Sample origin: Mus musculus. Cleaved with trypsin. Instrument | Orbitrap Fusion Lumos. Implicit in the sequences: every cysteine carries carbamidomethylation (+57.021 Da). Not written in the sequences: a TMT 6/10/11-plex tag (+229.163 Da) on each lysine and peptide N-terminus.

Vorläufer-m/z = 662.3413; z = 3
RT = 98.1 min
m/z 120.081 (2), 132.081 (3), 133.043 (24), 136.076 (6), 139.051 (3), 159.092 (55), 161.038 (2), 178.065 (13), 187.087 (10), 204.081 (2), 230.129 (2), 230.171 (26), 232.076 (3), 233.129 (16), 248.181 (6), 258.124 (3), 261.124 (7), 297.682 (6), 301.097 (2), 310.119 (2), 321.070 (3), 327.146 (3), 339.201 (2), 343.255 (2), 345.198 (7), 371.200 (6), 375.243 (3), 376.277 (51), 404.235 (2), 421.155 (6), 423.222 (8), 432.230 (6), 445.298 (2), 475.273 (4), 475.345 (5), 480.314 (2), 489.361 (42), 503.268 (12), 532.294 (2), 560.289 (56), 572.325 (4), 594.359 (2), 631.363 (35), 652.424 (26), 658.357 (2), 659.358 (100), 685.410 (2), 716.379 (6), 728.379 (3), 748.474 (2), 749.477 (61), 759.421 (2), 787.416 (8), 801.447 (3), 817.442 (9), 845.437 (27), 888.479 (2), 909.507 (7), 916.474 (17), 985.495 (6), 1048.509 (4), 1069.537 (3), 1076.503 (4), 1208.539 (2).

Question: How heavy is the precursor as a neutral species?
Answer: Result 1984.002 Da; calc: (m/z − 1.00728) × 3.

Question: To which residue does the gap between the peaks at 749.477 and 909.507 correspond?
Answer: Here the gap is 160.030, a match for cysteine (C) with carbamidomethylation with its residue mass of 160.031.

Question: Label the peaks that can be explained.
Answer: C(cam) immonium at 133.04 | Y immonium at 136.08 | W immonium at 159.09 | internal AC-CO at 204.08 | internal WA-CO at 230.13 | cleaved tag at 230.17 | internal AC at 232.08 | internal PY-CO at 233.13 | internal WA at 258.12 | internal PY at 261.12 | internal CC at 321.07 | b1 at 345.20 | y4++ at 375.24 | y1 at 376.28 | a2 at 404.24 | internal CPY at 421.16 | b2 at 432.23 | a3 at 475.27 | y2 at 489.36 | b3 at 503.27 | a4 at 532.29 | b4 at 560.29 | a5 at 631.36 | y3 at 652.42 | b5 at 659.36 | y4 at 749.48 | a6 at 817.44 | b6 at 845.44 | a7 at 888.48 | y5 at 909.51 | b7 at 916.47 | a8 at 1048.51 | y6 at 1069.54 | b8 at 1076.50

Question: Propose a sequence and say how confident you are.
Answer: DSAGVWACCPYLK, probability 99%

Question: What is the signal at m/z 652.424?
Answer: The peak at m/z 652.424 is assigned to y3, which represents the last 3 residues (YLK), charge 1+.

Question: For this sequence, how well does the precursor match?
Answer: The error is +3.4 ppm, given a calculated m/z of 662.3390.

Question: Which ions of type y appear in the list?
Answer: y1, y2, y3, y4, y5 and y6.

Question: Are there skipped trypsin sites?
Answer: No.